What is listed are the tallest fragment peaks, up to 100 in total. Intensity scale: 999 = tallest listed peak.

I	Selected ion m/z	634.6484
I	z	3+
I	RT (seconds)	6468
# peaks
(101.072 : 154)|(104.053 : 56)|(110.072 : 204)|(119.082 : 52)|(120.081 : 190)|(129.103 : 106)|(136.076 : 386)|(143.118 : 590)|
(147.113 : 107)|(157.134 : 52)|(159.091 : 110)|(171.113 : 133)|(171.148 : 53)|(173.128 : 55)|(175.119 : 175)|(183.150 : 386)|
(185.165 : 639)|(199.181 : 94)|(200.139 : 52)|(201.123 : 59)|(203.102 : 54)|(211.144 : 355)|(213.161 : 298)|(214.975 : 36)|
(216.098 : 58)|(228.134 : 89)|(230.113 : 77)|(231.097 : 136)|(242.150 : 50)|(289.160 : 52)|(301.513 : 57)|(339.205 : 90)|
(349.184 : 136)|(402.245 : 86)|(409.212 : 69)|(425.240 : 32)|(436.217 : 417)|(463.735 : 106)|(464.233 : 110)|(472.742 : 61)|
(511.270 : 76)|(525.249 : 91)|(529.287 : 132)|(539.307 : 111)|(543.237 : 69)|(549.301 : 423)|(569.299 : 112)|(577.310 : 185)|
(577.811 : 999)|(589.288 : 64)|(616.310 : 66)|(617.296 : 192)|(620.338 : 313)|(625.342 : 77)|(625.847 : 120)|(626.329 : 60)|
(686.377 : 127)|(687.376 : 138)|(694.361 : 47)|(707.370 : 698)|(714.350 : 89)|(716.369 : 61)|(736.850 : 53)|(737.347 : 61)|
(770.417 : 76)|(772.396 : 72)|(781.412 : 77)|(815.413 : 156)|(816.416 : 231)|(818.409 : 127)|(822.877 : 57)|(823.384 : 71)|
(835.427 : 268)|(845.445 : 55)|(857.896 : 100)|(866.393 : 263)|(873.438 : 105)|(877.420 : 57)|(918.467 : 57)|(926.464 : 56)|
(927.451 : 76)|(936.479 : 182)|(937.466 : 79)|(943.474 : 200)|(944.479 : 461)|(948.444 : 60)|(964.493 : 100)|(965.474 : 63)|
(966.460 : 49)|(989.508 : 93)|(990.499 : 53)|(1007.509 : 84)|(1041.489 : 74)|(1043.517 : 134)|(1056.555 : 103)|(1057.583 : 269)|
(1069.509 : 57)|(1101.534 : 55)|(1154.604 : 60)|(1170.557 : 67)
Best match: LVTEMGTYATQSALSSSR
Match confidence: 99%
PTMs: none
Molecular formula: C79H132N22O30S
Theoretical neutral mass: 1900.9200 Da
Mass error: +1.7 ppm
Backbone bonds with an ion: 10 of 17
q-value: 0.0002
Order taken from the database: L1-V2, T3-Y8
Identified fragments:
ion	m/z
immonium Q	101.072
immonium M	104.053
immonium Y	136.076
y1	175.119
a2	185.165
b2	213.161
y3	349.184
y8-H2O 2+	409.212
b4-H2O	425.240
y4	436.217
y5	549.301
y6	620.338
y7	707.370
b7-H2O	714.350
y8-NH3	818.409
y8	835.427
b8-H2O	877.420
y9-H2O	918.467
y9	936.479
b9-H2O	948.444
b9	966.460
y10-H2O	989.508
y10	1007.509

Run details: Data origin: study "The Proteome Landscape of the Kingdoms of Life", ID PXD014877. Peptides were produced with trypsin as the protease. Spectra were recorded on Q Exactive using HCD fragmentation.